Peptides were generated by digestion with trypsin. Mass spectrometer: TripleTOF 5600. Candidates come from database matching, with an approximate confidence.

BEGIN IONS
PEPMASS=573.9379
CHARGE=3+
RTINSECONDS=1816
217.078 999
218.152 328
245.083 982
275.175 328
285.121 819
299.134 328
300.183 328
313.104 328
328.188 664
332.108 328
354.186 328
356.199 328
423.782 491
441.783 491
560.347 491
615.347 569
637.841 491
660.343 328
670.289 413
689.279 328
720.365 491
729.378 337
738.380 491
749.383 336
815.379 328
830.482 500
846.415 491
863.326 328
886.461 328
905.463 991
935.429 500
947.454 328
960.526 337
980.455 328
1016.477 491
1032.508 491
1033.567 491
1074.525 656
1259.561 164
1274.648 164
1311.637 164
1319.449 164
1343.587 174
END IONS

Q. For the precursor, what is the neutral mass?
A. In daltons, 1718.792, from (m/z − 1.00728) × 3.

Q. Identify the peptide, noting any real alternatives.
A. DESNTVDEAQAVKDAK (prob. 0.99)

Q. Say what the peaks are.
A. 218.152 y2, 245.083 b2, 332.108 b3, 560.347 y5, 637.841 y12++, 729.378 y14-H2O++, 738.380 y14++, 830.482 y8, 1259.561 b12

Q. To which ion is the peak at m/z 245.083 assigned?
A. What appears at m/z 245.083 is b2, namely the first 2 residues (DE), charge 1+.